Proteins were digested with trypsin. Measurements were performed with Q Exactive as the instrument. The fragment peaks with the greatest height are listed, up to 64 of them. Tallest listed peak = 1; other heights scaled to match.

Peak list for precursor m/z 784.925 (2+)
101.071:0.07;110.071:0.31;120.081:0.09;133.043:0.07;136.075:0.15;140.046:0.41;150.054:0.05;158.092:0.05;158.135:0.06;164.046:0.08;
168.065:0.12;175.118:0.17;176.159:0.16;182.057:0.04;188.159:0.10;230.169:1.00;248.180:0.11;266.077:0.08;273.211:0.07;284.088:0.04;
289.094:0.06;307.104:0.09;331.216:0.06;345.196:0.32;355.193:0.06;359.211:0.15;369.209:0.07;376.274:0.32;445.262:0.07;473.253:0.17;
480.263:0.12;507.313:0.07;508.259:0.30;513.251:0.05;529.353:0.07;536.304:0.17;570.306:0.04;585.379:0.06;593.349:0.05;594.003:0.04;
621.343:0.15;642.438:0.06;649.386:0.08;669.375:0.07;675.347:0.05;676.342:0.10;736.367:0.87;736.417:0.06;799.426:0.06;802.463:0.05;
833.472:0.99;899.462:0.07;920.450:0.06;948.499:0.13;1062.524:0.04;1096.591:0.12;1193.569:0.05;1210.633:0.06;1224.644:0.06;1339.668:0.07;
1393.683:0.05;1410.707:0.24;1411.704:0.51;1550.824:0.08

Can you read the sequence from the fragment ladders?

A precursor at m/z 784.925 with charge 2+ means a neutral mass of 1567.835 Da.

With water plus a proton (19.018) as the starting point, the y ladder from the C-terminus reads:
y1 376.274: +357.256 = K(+229.16)
y2 507.313: +131.039 = M
y4 799.426: +292.113 = a gap consistent with E + Y
y 1096.591: +297.165 = a stretch that the mass alone does not identify
y 1210.633: +114.042 = N
MH+ minus the last y ion: 358.21 = E with the terminal +229.16

The b ladder begins at 1.007 (a proton) and is read from the N-terminus:
b1 359.211: +358.204 = E with the terminal +229.16
b2 473.253: +114.042 = N
b3 570.306: +97.053 = P
b4 669.375: +99.069 = V
b6 899.462: +230.087 = a gap consistent with E + T
b7 1062.524: +163.062 = Y
b8 1193.569: +131.045 = M
The gap from the last b ion to the whole peptide (MH+, less water) is 357.26, which corresponds to K(+229.16)

From b 669.375, y 799.426 and the neutral mass: 101.05 = T
From b 899.462, y 799.426 and the neutral mass: 129.04 = E

Answer: the peptide is [TMT6plex]-ENPVTEYMK[TMT6plex], with calculated mass 1567.832 Da.

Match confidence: very strong, 99%
Matched peaks: 376.27 is y1 | 507.31 is y2 | 799.43 is y4 | 1096.59 is y7 | 1210.63 is y8 | 359.21 is b1 | 473.25 is b2 | 570.31 is b3 | 669.38 is b4 | 899.46 is b6 | 1062.52 is b7 | 1193.57 is b8 | 331.22 is a1 | 445.26 is a2 | 136.08 is immonium Y | 230.17 is tag ion